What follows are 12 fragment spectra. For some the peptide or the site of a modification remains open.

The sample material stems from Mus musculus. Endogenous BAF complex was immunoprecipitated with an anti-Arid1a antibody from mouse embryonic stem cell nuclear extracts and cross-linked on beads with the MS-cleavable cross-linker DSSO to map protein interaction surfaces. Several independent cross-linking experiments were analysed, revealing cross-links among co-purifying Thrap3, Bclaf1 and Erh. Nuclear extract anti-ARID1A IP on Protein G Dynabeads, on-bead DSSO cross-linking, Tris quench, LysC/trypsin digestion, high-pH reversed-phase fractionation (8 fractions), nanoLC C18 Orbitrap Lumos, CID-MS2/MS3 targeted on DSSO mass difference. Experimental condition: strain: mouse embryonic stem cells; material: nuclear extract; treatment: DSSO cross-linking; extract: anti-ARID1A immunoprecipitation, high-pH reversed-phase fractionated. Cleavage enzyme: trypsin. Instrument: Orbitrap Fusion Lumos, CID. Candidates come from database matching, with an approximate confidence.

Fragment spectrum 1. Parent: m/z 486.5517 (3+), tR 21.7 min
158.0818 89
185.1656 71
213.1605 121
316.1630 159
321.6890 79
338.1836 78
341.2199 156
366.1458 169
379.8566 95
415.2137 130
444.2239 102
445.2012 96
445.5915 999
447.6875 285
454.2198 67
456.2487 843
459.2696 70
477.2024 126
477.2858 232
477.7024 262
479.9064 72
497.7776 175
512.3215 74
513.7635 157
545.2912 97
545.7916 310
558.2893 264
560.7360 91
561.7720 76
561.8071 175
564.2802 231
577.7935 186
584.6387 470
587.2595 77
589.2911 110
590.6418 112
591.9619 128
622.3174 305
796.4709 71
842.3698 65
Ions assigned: 447.6875 [b7^2+], 564.2802 [y4], 560.7360 [b9^2+], 338.1836 [y2], 587.2595 [y9^2+], 842.3698 [y6]
Candidates, best first:
1. HFHGHYDPEYR [strong, 90%]
Mass error: +4.1 ppm | Bonds covered: 4 of 10 | Source protein: BCLAF1 and THRAP3 family member 3 (Bclaf3, A2AG58) | Species: Mus musculus

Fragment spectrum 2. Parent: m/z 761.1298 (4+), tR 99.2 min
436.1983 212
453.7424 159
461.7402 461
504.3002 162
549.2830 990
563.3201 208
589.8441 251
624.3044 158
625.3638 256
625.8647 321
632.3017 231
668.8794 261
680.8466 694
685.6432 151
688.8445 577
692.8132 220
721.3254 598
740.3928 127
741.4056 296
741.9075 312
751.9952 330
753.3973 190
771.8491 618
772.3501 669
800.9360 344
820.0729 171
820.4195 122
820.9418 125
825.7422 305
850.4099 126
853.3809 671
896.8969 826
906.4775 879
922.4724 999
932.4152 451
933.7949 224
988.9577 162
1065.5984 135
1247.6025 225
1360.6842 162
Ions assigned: 549.2830 [y4], 896.8969 [y15^2+], 853.3809 [y14^2+], 772.3501 [y13^2+ iso1], 771.8491 [y13^2+], 721.3254 [y12^2+], 932.4152 [y16^2+], 692.8132 [y11^2+], 436.1983 [y3], 563.3201 [b6-18], 988.9577 [y17^2+], 1065.5984 [b11], 850.4099 [y7]
Candidates, best first:
1. ELPAGINSIVAIASYTGYNQEDSVIM[Oxidation]NR [strong, 90%]
Mass error: +2.9 ppm | Bonds covered: 10 of 27 | Source protein: DNA-directed RNA polymerase II subunit RPB2 (Polr2b, Q8CFI7) | Species: Mus musculus

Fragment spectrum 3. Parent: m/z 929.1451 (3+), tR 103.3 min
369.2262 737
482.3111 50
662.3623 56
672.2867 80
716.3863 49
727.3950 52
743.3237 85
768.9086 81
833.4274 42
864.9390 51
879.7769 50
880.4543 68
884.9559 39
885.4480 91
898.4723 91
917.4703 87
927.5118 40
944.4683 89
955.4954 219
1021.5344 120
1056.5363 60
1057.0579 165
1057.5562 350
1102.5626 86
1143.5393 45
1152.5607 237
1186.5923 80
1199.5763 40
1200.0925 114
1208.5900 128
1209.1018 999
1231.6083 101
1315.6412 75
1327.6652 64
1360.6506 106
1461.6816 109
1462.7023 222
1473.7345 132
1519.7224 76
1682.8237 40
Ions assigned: 369.2262 [y3], 1057.5562 [b10], 1462.7023 [b13], 1057.0579 [y19^2+], 1021.5344 [y18^2+], 944.4683 [b9], 1186.5923 [b11], 1519.7224 [b14], 1315.6412 [b12], 662.3623 [y12^2+], 727.3950 [y6], 864.9390 [y15^2+], 482.3111 [y4], 927.5118 [y8]
Candidates, best first:
1. TTQQDVASLLEEFGPIESINMIPPR [very strong, 99%]
Mass error: +4.7 ppm | Bonds covered: 12 of 24 | Source protein: SR-related and CTD-associated factor 4 (Scaf4, Q7TSH6) | Species: Mus musculus

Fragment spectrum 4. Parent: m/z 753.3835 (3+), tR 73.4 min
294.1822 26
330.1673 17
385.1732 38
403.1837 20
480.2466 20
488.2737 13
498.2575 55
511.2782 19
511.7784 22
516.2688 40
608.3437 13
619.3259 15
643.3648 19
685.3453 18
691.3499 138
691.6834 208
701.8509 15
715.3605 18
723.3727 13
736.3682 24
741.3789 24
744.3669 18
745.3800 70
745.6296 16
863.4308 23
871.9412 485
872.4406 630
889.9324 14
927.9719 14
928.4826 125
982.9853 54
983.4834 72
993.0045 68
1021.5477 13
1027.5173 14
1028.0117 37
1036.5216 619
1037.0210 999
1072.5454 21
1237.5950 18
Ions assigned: 1037.0210 [y17^2+ iso1], 872.4406 [y14^2+ iso1], 1036.5216 [y17^2+], 871.9412 [y14^2+], 691.6834 [y17^3+ iso1], 691.3499 [y17^3+], 928.4826 [y15^2+], 983.4834 [b17^2+ iso1], 993.0045 [y16^2+], 498.2575 [b5-18], 982.9853 [b17^2+], 516.2688 [b5], 385.1732 [b4-18], 1028.0117 [y17-17^2+], 294.1822 [y2], 863.4308 [y14-17^2+], 511.7784 [y8^2+ iso1], 403.1837 [b4], 511.2782 [y8^2+], 1237.5950 [b11], 330.1673 [internal SEL], 1027.5173 [y17-18^2+], 608.3437 [y5], 488.2737 [a5], 1021.5477 [y8]
Candidates, best first:
1. SVSELPIMHQDWLNGKEFK [strong, 90%]
Mass error: +3.8 ppm | Bonds covered: 7 of 18

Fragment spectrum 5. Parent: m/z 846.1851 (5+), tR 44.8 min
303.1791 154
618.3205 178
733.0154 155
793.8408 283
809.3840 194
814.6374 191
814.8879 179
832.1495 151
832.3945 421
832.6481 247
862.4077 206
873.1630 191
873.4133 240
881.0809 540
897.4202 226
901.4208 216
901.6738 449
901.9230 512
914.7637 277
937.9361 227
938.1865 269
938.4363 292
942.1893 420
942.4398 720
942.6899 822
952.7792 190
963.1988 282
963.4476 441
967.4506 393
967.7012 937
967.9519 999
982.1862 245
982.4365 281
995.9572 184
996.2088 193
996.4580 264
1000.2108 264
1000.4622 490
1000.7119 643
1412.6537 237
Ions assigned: 881.0809 [y24^3+], 793.8408 [b13^2+], 914.7637 [y25^3+], 809.3840 [y21^3+], 952.7792 [y26^3+], 733.0154 [y19^3+], 303.1791 [y2]
Candidates, best first:
1. NDMTYNYANRQNTGSATQGPAYHGVNRTDEMLHTDQR [weak, 60%]
2. something unlisted [weak, 40%]

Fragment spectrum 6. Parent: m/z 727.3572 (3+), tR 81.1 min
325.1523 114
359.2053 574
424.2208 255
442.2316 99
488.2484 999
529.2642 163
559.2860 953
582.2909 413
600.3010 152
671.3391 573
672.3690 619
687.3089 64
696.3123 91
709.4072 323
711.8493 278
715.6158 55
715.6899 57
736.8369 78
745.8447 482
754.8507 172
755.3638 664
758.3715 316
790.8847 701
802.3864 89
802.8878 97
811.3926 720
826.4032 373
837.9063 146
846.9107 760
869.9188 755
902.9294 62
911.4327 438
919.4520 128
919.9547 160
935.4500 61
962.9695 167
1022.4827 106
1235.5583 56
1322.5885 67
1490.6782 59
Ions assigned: 488.2484 [y4], 559.2860 [y5], 869.9188 [y17^2+], 790.8847 [y15^2+], 755.3638 [y14^2+], 672.3690 [y6], 359.2053 [y3], 671.3391 [b8], 582.2909 [b7-18], 826.4032 [y16^2+], 758.3715 [b9], 711.8493 [y13^2+], 424.2208 [b5-18], 962.9695 [y19^2+], 529.2642 [b6], 919.9547 [y18^2+ iso1], 600.3010 [b7], 919.4520 [y18^2+], 325.1523 [b4-18], 442.2316 [b5], 1322.5885 [b14], 1490.6782 [b16-18], 1235.5583 [b13]
Candidates, best first:
1. [Acetyl]-AAASVSAASDSQFSSVLAEPSR [very strong, 99%]
Mass error: +4.8 ppm | Bonds covered: 13 of 21 | Source protein: Centrosomal protein of 57 kDa (Cep57, Q8CEE0) | Species: Mus musculus

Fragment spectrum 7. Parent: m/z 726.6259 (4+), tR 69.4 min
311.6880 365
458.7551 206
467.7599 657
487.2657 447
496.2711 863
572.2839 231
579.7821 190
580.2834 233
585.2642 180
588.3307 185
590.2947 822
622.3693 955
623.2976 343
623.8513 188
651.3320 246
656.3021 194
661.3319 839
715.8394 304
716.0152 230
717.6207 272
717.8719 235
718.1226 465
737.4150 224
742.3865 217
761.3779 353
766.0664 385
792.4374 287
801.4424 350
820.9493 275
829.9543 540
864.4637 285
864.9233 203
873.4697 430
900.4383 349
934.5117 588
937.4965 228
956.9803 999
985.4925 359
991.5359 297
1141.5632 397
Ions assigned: 622.3693 [y6], 496.2711 [y11^2+], 661.3319 [b7], 590.2947 [b6], 467.7599 [y10^2+], 934.5117 [y10], 829.9543 [y20^2+], 487.2657 [y11-18^2+], 873.4697 [y21^2+], 311.6880 [y6^2+], 801.4424 [y19^2+], 991.5359 [y11], 792.4374 [y19-18^2+], 864.4637 [y21-18^2+], 820.9493 [y20-18^2+], 572.2839 [b6-18], 937.4965 [y23^2+], 737.4150 [y17^2+], 458.7551 [y10-18^2+], 623.8513 [y14^2+], 588.3307 [y13^2+]
Candidates, best first:
1. AGFQSVAPSGGAGASGGAGVAAALGPGGTPGPPVR [strong, 90%]
Mass error: +2.0 ppm | Bonds covered: 12 of 34 | Source protein: SWI/SNF-related matrix-associated actin-dependent regulator of chromatin subfamily D member 1 (Smarcd1, Q61466) | Species: Mus musculus

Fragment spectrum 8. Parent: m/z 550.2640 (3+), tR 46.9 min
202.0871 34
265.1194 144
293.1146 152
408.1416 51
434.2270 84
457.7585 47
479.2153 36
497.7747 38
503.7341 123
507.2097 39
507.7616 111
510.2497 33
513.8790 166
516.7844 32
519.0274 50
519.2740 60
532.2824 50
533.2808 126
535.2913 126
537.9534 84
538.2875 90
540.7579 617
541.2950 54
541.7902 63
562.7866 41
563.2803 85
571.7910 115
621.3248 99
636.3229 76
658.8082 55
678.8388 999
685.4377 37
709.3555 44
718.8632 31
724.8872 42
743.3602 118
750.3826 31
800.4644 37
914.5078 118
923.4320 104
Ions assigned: 678.8388 [y12^2+], 293.1146 [b2], 265.1194 [a2], 743.3602 [y13^2+], 571.7910 [y10^2+], 507.7616 [y9^2+], 621.3248 [y11^2+], 563.2803 [y10-17^2+], 434.2270 [y8^2+], 408.1416 [b3], 562.7866 [y10-18^2+], 507.2097 [b4], 479.2153 [a4]
Candidates, best first:
1. YEDVQFGQHLDAAR [strong, 90%]
Mass error: +3.7 ppm | Bonds covered: 6 of 13 | Source protein: Ribosomal oxygenase 1 (Riox1, Q9JJF3) | Species: Mus musculus

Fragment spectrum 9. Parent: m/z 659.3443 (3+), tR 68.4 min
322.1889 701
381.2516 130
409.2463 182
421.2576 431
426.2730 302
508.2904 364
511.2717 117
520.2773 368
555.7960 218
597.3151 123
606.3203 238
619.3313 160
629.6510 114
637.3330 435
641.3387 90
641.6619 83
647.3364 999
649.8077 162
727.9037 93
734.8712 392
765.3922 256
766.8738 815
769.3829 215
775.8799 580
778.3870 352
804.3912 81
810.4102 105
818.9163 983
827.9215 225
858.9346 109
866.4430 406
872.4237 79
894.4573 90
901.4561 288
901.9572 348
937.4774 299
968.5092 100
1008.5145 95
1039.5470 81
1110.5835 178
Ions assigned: 766.8738 [y14-18^2+], 322.1889 [y2], 775.8799 [y14^2+], 637.3330 [y5], 421.2576 [y3], 866.4430 [y7], 508.2904 [y4], 426.2730 [b4], 937.4774 [y8], 765.3922 [y6], 409.2463 [b4-17], 1110.5835 [b11], 858.9346 [y16-18^2+], 968.5092 [b9], 1008.5145 [y9], 1039.5470 [b10]
Candidates, best first:
1. QLALPTSEQAATQESVFR [very strong, 99%]
Mass error: +5.1 ppm | Bonds covered: 9 of 17 | Source protein: Ribosome biogenesis protein NOP53 (Nop53, Q8BK35) | Species: Mus musculus

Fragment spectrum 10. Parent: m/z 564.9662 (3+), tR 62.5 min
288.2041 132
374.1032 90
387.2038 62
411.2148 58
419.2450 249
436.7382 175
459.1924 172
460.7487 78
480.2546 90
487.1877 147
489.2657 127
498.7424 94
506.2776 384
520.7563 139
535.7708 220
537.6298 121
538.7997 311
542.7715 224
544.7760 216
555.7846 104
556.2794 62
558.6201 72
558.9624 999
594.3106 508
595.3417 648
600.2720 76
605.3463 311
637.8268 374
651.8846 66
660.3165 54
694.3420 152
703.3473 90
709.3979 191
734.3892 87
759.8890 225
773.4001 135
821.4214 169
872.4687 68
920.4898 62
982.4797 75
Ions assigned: 558.9624 [p-18^3+], 594.3106 [b10^2+], 506.2776 [y4], 637.8268 [b11^2+], 605.3463 [y5], 419.2450 [y3], 759.8890 [b13^2+], 535.7708 [b9-18^2+], 544.7760 [b9^2+], 709.3979 [b6-64], 436.7382 [b7^2+], 821.4214 [y7], 694.3420 [b12-18^2+], 773.4001 [b6], 288.2041 [y2], 480.2546 [b8^2+], 703.3473 [b12^2+], 734.3892 [y6], 460.7487 [y8^2+], 872.4687 [b7], 920.4898 [y8], 387.2038 [b6^2+], 411.2148 [y7^2+], 660.3165 [b5]
Candidates, best first:
1. RQM[Oxidation]DIIVSEVSMIR [very strong, 99%]
Mass error: +4.1 ppm | Bonds covered: 9 of 13 | Source protein: DNA-directed RNA polymerase II subunit RPB2 (Polr2b, Q8CFI7) | Species: Mus musculus

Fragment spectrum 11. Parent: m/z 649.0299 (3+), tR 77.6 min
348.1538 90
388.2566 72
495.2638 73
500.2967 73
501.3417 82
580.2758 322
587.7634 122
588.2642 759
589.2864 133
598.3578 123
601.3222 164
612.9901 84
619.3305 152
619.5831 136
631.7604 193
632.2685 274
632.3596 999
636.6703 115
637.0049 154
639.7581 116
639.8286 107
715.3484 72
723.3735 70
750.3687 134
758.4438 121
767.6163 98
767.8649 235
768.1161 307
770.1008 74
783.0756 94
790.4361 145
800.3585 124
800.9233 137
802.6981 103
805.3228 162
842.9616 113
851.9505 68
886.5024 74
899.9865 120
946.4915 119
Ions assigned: 750.3687 [b7], 598.3578 [y10^2+], 758.4438 [y6], 946.4915 [b9], 842.9616 [y15^2+], 501.3417 [y4], 886.5024 [y7], 500.2967 [y8^2+], 388.2566 [y3]
Candidates, best first:
1. IFATSTEPVLQQELQLK [strong, 90%]
Mass error: +5.7 ppm | Bonds covered: 7 of 16 | Source protein: E3 ubiquitin-protein ligase MYCBP2 (Mycbp2, Q7TPH6) | Species: Mus musculus

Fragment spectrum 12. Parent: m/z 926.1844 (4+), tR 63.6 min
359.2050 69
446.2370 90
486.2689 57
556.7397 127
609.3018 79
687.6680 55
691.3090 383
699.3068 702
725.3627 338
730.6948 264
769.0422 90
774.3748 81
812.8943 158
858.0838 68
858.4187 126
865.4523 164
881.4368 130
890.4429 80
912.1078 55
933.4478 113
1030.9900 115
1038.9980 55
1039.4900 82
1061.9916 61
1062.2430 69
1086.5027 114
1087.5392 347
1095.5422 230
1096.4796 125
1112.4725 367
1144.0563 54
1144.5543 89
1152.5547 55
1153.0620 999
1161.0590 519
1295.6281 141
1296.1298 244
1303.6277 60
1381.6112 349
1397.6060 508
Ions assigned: 1153.0620 [b23^2+], 699.3068 [y13^2+], 1397.6060 [y13], 1112.4725 [y10], 1087.5392 [b22^2+], 1296.1298 [b26^2+ iso1], 812.8943 [b17^2+], 1295.6281 [b26^2+], 556.7397 [y10^2+], 1030.9900 [b21^2+], 446.2370 [y4], 1144.5543 [b23-17^2+], 609.3018 [y5], 359.2050 [y3], 486.2689 [b4], 1144.0563 [b23-18^2+]
Candidates, best first:
1. VRTEPGIGPEGNMGTGAPQPNLMPSTPDSGM[Oxidation]YSPSR [strong, 90%]
Mass error: +4.5 ppm | Bonds covered: 9 of 35 | Source protein: AT-rich interactive domain-containing protein 1A (Arid1a, A2BH40) | Species: Mus musculus